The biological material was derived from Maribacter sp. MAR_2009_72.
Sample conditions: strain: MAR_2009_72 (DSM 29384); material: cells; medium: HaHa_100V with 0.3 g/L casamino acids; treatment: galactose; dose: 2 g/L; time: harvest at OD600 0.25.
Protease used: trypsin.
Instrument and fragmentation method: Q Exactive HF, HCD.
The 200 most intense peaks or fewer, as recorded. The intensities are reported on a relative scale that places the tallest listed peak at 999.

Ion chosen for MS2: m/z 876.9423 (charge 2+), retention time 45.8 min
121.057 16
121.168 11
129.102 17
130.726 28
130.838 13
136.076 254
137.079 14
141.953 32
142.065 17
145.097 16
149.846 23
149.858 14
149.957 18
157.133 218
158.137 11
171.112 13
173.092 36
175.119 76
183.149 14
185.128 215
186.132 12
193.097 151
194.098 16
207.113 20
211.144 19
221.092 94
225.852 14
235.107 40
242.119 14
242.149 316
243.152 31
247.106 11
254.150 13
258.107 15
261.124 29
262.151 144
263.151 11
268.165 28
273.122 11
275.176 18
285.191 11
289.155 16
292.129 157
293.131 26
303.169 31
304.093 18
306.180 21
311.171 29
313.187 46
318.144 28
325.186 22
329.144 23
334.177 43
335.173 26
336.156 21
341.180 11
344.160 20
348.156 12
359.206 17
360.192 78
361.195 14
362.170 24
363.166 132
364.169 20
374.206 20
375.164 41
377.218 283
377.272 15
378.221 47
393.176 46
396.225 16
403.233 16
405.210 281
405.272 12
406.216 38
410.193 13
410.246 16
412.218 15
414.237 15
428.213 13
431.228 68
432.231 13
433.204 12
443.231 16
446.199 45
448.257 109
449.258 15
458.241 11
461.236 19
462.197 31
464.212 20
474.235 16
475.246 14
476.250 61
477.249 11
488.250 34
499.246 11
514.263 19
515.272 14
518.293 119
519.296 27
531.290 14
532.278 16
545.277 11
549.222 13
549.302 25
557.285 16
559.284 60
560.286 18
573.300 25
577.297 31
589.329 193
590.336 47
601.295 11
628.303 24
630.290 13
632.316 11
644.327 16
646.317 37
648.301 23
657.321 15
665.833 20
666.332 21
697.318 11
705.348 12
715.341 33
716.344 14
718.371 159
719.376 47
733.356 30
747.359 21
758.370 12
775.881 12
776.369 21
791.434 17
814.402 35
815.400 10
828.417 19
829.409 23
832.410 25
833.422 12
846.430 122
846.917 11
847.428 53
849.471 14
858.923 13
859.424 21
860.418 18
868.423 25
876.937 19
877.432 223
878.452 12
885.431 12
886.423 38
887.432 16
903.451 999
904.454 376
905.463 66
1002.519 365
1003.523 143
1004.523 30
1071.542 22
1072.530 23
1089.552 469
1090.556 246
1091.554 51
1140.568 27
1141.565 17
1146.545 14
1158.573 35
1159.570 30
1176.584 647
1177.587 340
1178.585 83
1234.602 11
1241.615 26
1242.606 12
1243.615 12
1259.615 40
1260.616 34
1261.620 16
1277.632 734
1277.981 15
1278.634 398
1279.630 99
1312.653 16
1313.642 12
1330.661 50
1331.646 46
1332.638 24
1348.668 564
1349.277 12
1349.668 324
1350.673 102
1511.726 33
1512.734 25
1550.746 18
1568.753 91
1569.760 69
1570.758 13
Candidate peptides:
1. ALGYATSSVGQEALE[Methyl]SR (0.85)
Molecular formula: C74H121N21O28
Theoretical neutral mass: 1751.8690 Da
Mass error: +0.6 ppm
Backbone bonds with an ion: 15 of 16
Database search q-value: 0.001
Neutral mass: 1751.870 Da
Residues the ladder does not order: A1-L2
Marked peaks:
175.119 → y1
262.151 → y2
518.293 → y4
589.329 → y5
718.371 → y6
846.430 → y7
903.451 → y8
1002.519 → y9
1089.552 → y10
545.277 → y10++
1176.584 → y11
1277.632 → y12
1511.726 → y14
1568.753 → y15
185.128 → b2
242.149 → b3
405.210 → b4
476.250 → b5
577.297 → b6
1348.668 → b14
828.417 → y7-H2O
829.409 → y7-NH3
886.423 → y8-NH3
1071.542 → y10-H2O
1072.530 → y10-NH3
1158.573 → y11-H2O
1259.615 → y12-H2O
665.833 → y13-H2O++
747.359 → y14-H2O++
1550.746 → y15-H2O
775.881 → y15-H2O++
776.369 → y15-NH3++
458.241 → b5-H2O
559.284 → b6-H2O
646.317 → b7-H2O
733.356 → b8-H2O
1146.545 → b12-H2O
1330.661 → b14-H2O
1331.646 → b14-NH3
157.133 → a2
377.218 → a4
448.257 → a5
549.302 → a6
868.423 → parent-NH3++
876.937 → parent++
145.097 → int. AT-CO
171.112 → int. LG
173.092 → int. AT
193.097 → int. GY-CO
207.113 → int. YA-CO
221.092 → int. GY
235.107 → int. YA
258.107 → int. QE
292.129 → int. GYA
318.144 → int. YAT-H2O
329.144 → int. QEA
334.177 → int. LGY
336.156 → int. YAT
393.176 → int. GYAT
136.076 → imm. Y
137.079 → imm. Y isotope
158.137 → a2 isotope
186.132 → b2 isotope
194.098 → int. GY-CO isotope
243.152 → b3 isotope
263.151 → y2 isotope
293.131 → int. GYA isotope
378.221 → a4 isotope
406.216 → b4 isotope
449.258 → a5 isotope
477.249 → b5 isotope
519.296 → y4 isotope
560.286 → b6-H2O isotope
590.336 → y5 isotope
666.332 → y13-H2O++ isotope
719.376 → y6 isotope
847.428 → y7 isotope
887.432 → y8-NH3 isotope
904.454 → y8 isotope
905.463 → y8 2nd isotope
1003.523 → y9 isotope
1004.523 → y9 2nd isotope
1090.556 → y10 isotope
1091.554 → y10 2nd isotope
1159.570 → y11-H2O isotope
1177.587 → y11 isotope
1178.585 → y11 2nd isotope
1260.616 → y12-H2O isotope
1261.620 → y12-H2O 2nd isotope
1278.634 → y12 isotope
1279.630 → y12 2nd isotope
1349.668 → b14 isotope
1350.673 → b14 2nd isotope
1512.734 → y14 isotope
1569.760 → y15 isotope
1570.758 → y15 2nd isotope